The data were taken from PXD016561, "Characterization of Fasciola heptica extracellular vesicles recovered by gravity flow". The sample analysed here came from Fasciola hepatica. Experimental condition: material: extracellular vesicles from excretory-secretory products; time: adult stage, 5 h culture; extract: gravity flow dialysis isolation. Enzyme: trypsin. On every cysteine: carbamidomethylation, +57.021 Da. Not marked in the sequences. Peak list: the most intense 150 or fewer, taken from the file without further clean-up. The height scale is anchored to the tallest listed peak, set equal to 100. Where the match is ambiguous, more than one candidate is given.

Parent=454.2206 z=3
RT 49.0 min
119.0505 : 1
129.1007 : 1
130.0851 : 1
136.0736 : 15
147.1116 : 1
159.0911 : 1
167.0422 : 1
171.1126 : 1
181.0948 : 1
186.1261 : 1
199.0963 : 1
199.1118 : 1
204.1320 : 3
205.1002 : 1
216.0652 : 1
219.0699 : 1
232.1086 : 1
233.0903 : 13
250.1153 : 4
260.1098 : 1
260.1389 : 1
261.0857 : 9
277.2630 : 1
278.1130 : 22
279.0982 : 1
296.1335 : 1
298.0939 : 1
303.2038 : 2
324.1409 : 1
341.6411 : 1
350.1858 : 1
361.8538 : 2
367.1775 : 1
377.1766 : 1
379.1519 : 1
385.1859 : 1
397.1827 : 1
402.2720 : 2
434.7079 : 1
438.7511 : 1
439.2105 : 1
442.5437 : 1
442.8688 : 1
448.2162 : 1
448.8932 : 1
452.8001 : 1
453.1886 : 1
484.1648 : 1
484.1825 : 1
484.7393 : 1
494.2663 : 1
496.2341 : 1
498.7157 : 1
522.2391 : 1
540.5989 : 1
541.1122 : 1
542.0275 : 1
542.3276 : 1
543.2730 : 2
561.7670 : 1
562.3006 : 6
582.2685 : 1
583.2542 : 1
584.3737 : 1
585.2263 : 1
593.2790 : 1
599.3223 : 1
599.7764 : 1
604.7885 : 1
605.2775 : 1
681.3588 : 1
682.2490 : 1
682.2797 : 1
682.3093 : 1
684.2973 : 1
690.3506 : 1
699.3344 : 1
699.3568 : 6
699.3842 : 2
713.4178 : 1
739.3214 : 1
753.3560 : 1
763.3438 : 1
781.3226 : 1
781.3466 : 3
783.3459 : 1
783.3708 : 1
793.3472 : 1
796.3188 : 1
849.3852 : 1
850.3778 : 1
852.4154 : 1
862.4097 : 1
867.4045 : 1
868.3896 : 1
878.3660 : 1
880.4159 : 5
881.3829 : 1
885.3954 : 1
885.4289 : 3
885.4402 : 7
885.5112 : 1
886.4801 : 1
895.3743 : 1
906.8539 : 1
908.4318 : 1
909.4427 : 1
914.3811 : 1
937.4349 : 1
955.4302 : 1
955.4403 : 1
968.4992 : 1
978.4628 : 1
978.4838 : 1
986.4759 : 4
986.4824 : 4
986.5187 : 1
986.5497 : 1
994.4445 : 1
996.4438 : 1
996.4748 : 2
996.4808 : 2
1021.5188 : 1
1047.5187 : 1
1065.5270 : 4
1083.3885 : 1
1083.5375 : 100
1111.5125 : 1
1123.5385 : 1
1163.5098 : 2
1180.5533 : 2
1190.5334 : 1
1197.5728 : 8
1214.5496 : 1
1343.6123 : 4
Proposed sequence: YNPTWHCVVGK - 99%
Molecular formula: C62H89N17O16S
Theoretical neutral mass: 1359.6394 Da
Error: +0.4 ppm
Bond coverage: 10 of 10
Neutral mass: 1359.640 Da
Marked peaks:
129.1007	y1-H2O
130.0851	y1-NH3
136.0736	imm Y
147.1116	y1
159.0911	imm W
204.1320	y2
250.1153	a2
261.0857	b2-NH3
278.1130	b2
298.0939	HC internal
303.2038	y3
350.1858	y6++
361.8538	y9+++
367.1775	PTW-H2O internal
385.1859	PTW internal
402.2720	y4
434.7079	y7-NH3++
448.2162	p-H2O+++
484.7393	y8-H2O++
496.2341	HCVV internal
562.3006	y5
585.2263	TWHC internal
682.2797	PTWHC internal
699.3568	y6
781.3466	b6-H2O
885.4402	y7
986.4824	y8
1065.5270	y9-H2O
1083.5375	y9
1180.5533	y10-NH3
1197.5728	y10
1214.5496	b10